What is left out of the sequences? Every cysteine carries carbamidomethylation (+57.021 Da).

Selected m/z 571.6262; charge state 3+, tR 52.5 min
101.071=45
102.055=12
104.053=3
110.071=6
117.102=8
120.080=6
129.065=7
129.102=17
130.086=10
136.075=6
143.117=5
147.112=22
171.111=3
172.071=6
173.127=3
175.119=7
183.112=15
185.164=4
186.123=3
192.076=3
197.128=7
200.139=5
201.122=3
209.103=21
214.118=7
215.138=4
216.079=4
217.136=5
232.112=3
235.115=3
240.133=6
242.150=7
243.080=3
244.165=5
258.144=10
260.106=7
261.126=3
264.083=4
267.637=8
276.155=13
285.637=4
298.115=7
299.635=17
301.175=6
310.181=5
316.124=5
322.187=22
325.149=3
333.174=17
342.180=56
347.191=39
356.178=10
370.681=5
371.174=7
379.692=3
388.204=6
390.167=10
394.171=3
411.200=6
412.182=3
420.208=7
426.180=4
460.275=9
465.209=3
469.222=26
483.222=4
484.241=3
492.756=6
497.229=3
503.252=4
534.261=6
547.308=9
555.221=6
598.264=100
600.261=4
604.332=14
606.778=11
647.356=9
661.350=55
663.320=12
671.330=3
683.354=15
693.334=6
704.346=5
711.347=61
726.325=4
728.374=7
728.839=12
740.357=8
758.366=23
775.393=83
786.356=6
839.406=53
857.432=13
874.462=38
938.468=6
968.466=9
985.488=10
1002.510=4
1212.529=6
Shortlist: {"AHLM[+15.9949]EIQVNGGSIAEK": "very strong"}
Mods: oxidation on M4 | Theoretical neutral mass: 1711.8563 Da | Error: +0.3 ppm | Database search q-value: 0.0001 | Protein's organism: Marchantia polymorpha | Precursor neutral mass: 1711.857 Da
Explained peaks: {"y1": 147.112, "y2": 276.155, "y3": 347.191, "y4": 460.275, "y5": 547.308, "y6": 604.332, "y7": 661.350, "y8": 775.393, "y8 2+": 388.204, "y9": 874.462, "y10": 1002.510, "b2": 209.103, "b3": 322.187, "b4": 469.222, "b4 2+": 235.115, "b5": 598.264, "b5 2+": 299.635, "b6": 711.347, "b6 2+": 356.178, "b7": 839.406, "b7 2+": 420.208, "b8": 938.468, "y1-H2O": 129.102, "y1-NH3": 130.086, "y2-H2O": 258.144, "y8-NH3": 758.366, "y9-NH3": 857.432, "y10-NH3": 985.488, "y10-H2O 2+": 492.756, "b6-H2O": 693.334, "b7-H2O 2+": 411.200, "a6": 683.354, "int NG": 172.071, "int SI-CO": 173.127, "int SI-H2O": 183.112, "int VN-CO": 186.123, "int SI": 201.122, "int VN": 214.118, "int IQ": 242.150, "int LM[+15.9949]": 261.126, "int NGGS": 316.124, "int LM[+15.9949]E": 390.167, "int LM[+15.9949]EI": 503.252, "Imm-Q": 101.071, "Imm-E": 102.055, "Imm-M": 104.053, "Imm-H": 110.071}

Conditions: Material from Marchantia polymorpha was analysed. Digestion protease: trypsin. Recorded with HCD fragmentation (instrument: Q Exactive Plus).